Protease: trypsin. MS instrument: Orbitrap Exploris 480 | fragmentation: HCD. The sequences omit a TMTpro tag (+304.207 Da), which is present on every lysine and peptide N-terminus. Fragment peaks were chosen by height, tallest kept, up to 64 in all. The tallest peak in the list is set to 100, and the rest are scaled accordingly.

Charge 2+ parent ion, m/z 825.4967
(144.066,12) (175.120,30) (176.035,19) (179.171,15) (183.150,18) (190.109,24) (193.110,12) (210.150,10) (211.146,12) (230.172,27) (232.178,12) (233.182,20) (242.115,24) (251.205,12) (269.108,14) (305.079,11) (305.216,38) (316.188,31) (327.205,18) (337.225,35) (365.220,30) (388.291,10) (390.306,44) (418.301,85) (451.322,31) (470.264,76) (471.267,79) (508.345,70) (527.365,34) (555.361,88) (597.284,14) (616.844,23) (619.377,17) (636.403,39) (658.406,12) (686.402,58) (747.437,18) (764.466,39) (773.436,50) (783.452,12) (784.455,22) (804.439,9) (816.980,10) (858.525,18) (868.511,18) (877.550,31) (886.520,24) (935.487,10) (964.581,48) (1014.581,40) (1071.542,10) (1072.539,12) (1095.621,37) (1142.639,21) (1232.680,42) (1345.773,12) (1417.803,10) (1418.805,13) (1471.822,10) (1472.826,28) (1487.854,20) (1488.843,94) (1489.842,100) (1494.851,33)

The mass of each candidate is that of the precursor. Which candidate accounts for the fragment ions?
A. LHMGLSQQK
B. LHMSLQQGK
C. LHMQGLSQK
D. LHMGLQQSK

LHMSLQQGK, labeled B. Matches (b and y ions) = 8 for A, 16 for B, 8 for C and 8 for D.

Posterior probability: 90%
Fragment ions:
internal HM	269.108
intact tag	305.216
a1	390.306
b1	418.301
y1	451.322
y2	508.345
a2	527.365
b2	555.361
y8(2+)	616.844
y3-17	619.377
y3	636.403
a3	658.406
b3	686.402
y4-17	747.437
y4	764.466
b4	773.436
prec-17(2+)	816.980
a5	858.525
b5-18	868.511
y5	877.550
b5	886.520
y6	964.581
b6	1014.581
y7	1095.621
b7	1142.639
y8	1232.680